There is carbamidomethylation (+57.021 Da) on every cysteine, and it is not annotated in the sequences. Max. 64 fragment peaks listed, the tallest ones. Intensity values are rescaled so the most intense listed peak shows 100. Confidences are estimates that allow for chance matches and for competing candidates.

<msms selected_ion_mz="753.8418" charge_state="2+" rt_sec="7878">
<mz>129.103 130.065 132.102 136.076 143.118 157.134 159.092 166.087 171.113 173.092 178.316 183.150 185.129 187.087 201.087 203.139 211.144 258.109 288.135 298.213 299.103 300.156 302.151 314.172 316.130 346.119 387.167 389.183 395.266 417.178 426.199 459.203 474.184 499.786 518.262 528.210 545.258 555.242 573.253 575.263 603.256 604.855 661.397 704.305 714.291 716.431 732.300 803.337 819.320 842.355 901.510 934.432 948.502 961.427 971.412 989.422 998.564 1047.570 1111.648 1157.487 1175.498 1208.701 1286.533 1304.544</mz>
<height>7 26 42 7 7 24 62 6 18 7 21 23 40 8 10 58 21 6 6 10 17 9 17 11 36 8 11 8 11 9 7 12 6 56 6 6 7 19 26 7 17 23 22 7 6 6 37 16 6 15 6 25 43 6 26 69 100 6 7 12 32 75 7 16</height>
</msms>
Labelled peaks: 132.102 [y1], 203.139 [y2], 518.262 [y4], 934.432 [y8], 171.113 [b2], 300.156 [b3], 573.253 [b6], 842.355 [b9], 989.422 [b10], 1175.498 [b11], 1304.544 [b12], 185.129 [y2-H2O], 314.172 [y3-H2O], 426.199 [b5-H2O], 555.242 [b6-H2O], 971.412 [b10-H2O], 1157.487 [b11-H2O], 1286.533 [b12-H2O], 143.118 [a2], 545.258 [a6], 961.427 [a10], 258.109 [internal-AEG], 387.167 [internal-WEA], 417.178 [internal-PDGF], 603.256 [internal-PDGFW], 732.300 [internal-PDGFWE], 159.092 [Imm-W]
Proposed sequence: VAEGSEPDGFWEAL
P(correct): 99%
Also possible: n/a
Mods: none; Elemental formula: C68H95N15O24; Calculated monoisotopic mass: 1505.6674 Da; Error: +1.1 ppm; Intensity explained: 47%; Cleavages seen: 8 of 13; Species: Homo sapiens; Measured neutral mass: 1505.669 Da; Peptide ends: one end was not made by the enzyme; Order taken from the database: V1-A2, G4-E6, P7-G9

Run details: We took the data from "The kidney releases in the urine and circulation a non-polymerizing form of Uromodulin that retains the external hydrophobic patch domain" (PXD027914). organism=Homo sapiens. Sample details: method: Orbitrap Fusion Lumos, chymotrypsin digest, EThcD. The enzyme used for digestion was chymotrypsin. The fragmentation method was HCD.